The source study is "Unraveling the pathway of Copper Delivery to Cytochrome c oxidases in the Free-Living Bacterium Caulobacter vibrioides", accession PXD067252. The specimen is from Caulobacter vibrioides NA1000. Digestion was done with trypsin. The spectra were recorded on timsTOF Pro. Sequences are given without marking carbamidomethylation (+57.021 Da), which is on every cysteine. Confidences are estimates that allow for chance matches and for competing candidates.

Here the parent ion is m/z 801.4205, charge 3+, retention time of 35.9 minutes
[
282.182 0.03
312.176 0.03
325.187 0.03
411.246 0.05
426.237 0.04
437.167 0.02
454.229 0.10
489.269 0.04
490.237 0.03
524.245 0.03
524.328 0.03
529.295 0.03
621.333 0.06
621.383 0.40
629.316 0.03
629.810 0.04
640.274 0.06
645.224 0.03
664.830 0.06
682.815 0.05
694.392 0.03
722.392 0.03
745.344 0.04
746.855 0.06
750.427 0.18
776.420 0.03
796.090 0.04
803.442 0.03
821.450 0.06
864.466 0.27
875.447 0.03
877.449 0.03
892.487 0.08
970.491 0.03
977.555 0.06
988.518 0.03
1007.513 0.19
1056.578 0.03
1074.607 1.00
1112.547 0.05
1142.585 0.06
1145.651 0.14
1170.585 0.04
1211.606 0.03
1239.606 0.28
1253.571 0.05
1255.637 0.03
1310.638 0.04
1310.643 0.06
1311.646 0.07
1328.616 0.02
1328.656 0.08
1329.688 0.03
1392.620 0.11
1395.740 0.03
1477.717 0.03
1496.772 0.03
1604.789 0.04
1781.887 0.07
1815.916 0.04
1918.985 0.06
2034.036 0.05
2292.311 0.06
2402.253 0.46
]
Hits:
* VGVIDHTVADYSAPLNEPIVHR (firm)
Mods: none
Molecular formula: C107H168N30O33
Calculated monoisotopic mass: 2401.2390 Da
Explained intensity: 77%
Backbone bonds with an ion: 17 of 21
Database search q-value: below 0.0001
Source protein: Zinc-dependent metalloprotease, MMP subfamily 2 (CCNA_03467, A0A0H3CF07)
Residues: 259-280
Peak labels: 312.176 -> y2, 411.246 -> y3, 524.328 -> y4, 621.383 -> y5, 750.427 -> y6, 864.466 -> y7, 977.555 -> y8, 1074.607 -> y9, 1145.651 -> y10, 1395.740 -> y12, 1918.985 -> y17, 2034.036 -> y18, 621.333 -> b6, 722.392 -> b7, 821.450 -> b8, 892.487 -> b9, 1007.513 -> b10, 1170.585 -> b11, 629.316 -> b12 2+, 1328.656 -> b13, 664.830 -> b13 2+, 1781.887 -> b17, 1056.578 -> y9-H2O, 529.295 -> y9-NH3 2+, 803.442 -> b8-H2O, 1239.606 -> b12-H2O, 1310.638 -> b13-H2O, 694.392 -> a7, 1142.585 -> a11, 2402.253 -> prec, 282.182 -> int APL, 325.187 -> int PLN, 437.167 -> int ADYS, 454.229 -> int PLNE